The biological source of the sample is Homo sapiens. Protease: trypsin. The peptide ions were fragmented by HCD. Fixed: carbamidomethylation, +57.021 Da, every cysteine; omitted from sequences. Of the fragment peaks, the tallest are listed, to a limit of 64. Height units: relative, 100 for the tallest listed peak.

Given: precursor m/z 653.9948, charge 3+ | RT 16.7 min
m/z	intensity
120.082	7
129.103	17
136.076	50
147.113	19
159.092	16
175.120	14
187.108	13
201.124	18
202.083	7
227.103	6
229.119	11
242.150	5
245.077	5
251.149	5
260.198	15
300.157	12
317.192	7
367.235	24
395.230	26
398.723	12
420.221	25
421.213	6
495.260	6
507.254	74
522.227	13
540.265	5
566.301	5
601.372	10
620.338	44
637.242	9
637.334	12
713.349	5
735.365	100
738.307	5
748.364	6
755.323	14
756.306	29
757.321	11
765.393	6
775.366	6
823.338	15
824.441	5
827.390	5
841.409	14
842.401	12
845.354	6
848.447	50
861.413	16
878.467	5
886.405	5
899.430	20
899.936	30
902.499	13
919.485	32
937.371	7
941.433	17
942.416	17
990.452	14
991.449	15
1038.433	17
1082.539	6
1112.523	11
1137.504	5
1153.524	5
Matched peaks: 175.120: y1 | 420.221: y4 | 507.254: y5 | 620.338: y6 | 735.365: y7 | 848.447: y8 | 919.485: y9 | 187.108: b2 | 300.157: int GLE
Match: VSPENGLEDVAIDLSSSAR at M+1
Probability: 0.45
Competing matches: VSPEN(+0.98)GLEDVAIDLSSSAR, 0.40
Protein: Visual system homeobox 1 (VSX1, Q9NZR4); Protein's organism: Homo sapiens